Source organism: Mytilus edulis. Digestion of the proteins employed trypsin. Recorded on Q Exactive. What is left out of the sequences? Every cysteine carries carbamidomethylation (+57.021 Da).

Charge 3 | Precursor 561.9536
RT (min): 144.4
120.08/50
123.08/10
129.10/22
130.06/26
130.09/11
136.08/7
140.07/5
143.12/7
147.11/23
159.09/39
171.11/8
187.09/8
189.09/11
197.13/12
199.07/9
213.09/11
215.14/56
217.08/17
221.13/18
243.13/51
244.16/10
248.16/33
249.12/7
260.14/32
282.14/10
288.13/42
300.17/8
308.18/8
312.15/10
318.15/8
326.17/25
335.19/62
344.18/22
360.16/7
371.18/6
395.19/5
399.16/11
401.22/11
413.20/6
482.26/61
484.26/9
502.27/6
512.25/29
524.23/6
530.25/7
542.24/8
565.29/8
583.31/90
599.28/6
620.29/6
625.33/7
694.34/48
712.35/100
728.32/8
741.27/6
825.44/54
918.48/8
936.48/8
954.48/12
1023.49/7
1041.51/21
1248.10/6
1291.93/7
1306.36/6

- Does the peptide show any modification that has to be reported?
  The answer is no.

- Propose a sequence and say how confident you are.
  LETWLSELETFSTK - confident, 99%

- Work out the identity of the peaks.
  120.08 [immonium F]; 129.10 [y1-18]; 130.09 [y1-17]; 147.11 [y1]; 159.09 [immonium W]; 189.09 [int ST]; 199.07 [int SE-18]; 215.14 [a2]; 217.08 [int SE]; 221.13 [int TF-28]; 243.13 [b2]; 248.16 [y2]; 249.12 [int TF]; 260.14 [int TW-28]; 288.13 [int TW]; 300.17 [int WL]; 326.17 [b3-18]; 335.19 [y3]; 344.18 [b3]; 401.22 [int TWL]; 482.26 [y4]; 512.25 [b4-18]; 565.29 [y5-18]; 583.31 [y5]; 625.33 [b5-18]; 694.34 [y6-18]; 712.35 [y6]; 825.44 [y7]; 954.48 [y8]; 1023.49 [y9-18]; 1041.51 [y9]

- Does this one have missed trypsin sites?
  Count: 0.

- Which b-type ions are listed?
  b2 and b3.

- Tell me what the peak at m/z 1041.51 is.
  Assignment for m/z 1041.51: y9, i.e. the last 9 residues (SELETFSTK), charge 1+.